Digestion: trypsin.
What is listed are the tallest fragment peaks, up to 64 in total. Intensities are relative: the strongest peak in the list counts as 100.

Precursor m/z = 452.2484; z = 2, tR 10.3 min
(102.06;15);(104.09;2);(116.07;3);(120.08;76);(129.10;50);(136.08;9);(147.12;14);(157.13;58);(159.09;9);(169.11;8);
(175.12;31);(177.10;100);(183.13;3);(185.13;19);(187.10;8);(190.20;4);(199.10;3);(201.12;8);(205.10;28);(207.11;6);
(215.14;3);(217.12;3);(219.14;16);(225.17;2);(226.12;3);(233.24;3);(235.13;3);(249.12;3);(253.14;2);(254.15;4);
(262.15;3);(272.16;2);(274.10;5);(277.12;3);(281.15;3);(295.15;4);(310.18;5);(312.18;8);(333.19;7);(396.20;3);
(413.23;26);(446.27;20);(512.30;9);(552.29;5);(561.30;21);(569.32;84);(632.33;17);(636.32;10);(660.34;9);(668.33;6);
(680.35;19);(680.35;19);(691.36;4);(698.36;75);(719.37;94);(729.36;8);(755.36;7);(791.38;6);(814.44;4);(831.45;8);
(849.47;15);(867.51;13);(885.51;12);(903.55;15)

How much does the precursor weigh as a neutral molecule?
Take the m/z, subtract 1.00728, multiply what remains by 2, and you get 902.482 Da.

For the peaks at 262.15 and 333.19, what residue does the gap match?
Observed 71.04, residue mass 71.04, matched to alanine (A).

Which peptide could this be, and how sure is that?
ALSADLASR
Probability: 0.99
Other candidates: none

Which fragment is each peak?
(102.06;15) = none;(104.09;2) = none;(116.07;3) = none;(120.08;76) = none;(129.10;50) = none;(136.08;9) = none;(147.12;14) = none;(157.13;58) = none;(159.09;9) = none;(169.11;8) = none;
(175.12;31) = y1;(177.10;100) = none;(183.13;3) = none;(185.13;19) = none;(187.10;8) = none;(190.20;4) = none;(199.10;3) = none;(201.12;8) = none;(205.10;28) = none;(207.11;6) = none;
(215.14;3) = none;(217.12;3) = none;(219.14;16) = none;(225.17;2) = none;(226.12;3) = none;(233.24;3) = none;(235.13;3) = none;(249.12;3) = none;(253.14;2) = none;(254.15;4) = b3-H2O;
(262.15;3) = y2;(272.16;2) = b3;(274.10;5) = none;(277.12;3) = none;(281.15;3) = y5²⁺;(295.15;4) = none;(310.18;5) = none;(312.18;8) = none;(333.19;7) = y3;(396.20;3) = none;
(413.23;26) = none;(446.27;20) = y4;(512.30;9) = none;(552.29;5) = none;(561.30;21) = y5;(569.32;84) = none;(632.33;17) = y6;(636.32;10) = none;(660.34;9) = none;(668.33;6) = none;
(680.35;19) = none;(680.35;19) = none;(691.36;4) = none;(698.36;75) = none;(719.37;94) = y7;(729.36;8) = none;(755.36;7) = none;(791.38;6) = none;(814.44;4) = y8-H2O;(831.45;8) = none;
(849.47;15) = none;(867.51;13) = none;(885.51;12) = none;(903.55;15) = none

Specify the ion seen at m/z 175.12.
Ion y1 is the peak at m/z 175.12: the last residue (R), charge 1+.